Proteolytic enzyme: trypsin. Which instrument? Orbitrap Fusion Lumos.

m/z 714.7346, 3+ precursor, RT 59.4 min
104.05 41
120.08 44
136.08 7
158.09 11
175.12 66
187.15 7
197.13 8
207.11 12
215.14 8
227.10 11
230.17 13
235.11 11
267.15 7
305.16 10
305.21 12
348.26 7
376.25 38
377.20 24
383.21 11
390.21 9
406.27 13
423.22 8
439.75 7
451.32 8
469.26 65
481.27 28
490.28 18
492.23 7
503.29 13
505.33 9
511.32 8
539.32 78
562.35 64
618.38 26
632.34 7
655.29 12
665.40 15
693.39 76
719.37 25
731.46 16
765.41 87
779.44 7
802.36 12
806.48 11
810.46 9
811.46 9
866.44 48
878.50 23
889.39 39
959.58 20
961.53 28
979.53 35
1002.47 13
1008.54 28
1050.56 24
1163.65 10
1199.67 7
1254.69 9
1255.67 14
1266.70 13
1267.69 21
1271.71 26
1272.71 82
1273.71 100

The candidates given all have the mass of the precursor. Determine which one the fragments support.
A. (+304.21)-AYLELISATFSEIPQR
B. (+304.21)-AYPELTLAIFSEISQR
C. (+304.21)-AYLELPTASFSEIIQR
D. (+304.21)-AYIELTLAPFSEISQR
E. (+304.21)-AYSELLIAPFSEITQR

Candidate B: (+304.21)-AYPELTLAIFSEISQR. Matches among the b and y ions: 3 for A, 12 for B, 6 for C, 8 for D and 3 for E.

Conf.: high, 99%
Ions assigned: 120.08 Imm-F; 136.08 Imm-Y; 158.09 y1-NH3; 175.12 y1; 305.21 cleaved tag; 348.26 a1; 376.25 b1; 390.21 y3; 503.29 y4; 511.32 a2; 539.32 b2; 632.34 y5; 719.37 y6; 765.41 b4; 866.44 y7; 878.50 b5; 961.53 b6-H2O; 1050.56 y9; 1163.65 b8